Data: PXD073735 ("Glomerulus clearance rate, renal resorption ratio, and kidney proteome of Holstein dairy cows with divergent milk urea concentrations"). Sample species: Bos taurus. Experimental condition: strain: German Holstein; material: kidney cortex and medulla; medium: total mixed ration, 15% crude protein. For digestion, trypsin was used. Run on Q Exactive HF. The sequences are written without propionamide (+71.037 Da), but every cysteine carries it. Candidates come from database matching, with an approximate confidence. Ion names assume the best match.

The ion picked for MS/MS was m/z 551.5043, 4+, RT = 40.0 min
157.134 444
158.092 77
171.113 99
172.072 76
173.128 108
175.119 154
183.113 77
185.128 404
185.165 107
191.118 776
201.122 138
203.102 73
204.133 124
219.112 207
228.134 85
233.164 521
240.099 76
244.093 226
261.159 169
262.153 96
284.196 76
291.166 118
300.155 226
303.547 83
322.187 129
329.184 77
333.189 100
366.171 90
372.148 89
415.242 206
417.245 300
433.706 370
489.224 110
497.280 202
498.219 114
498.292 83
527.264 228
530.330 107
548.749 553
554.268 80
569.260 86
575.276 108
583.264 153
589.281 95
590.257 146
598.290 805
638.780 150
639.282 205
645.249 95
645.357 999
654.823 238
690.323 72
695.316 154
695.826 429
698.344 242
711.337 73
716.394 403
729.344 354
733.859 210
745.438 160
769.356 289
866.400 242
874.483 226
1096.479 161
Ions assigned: 175.12: y1; 333.19: y3; 527.26: y5; 729.34: y7; 866.40: y8; 433.71: y8^2; 498.22: y9^2; 1096.48: y10; 548.75: y10^2; 366.17: y10^3; 598.29: y11^2; 654.82: y12^2; 698.34: y13^2; 733.86: y14^2; 711.34: y19^3; 219.11: b2; 590.26: b5; 158.09: y1-17; 489.22: y9-18^2; 589.28: y11-18^2; 191.12: a2; 372.15: internal DQQ
Ranking:
1) AFDQQM(ox)ASLVTEHMAGHGTR - 99%
Mods: oxidation on M6
Share of listed intensity explained: 40%
Backbone bonds with an ion: 14 of 19
Protein: Thioredoxin reductase 2, mitochondrial (TXNRD2, Q9N2I8)
Protein's organism: Bos taurus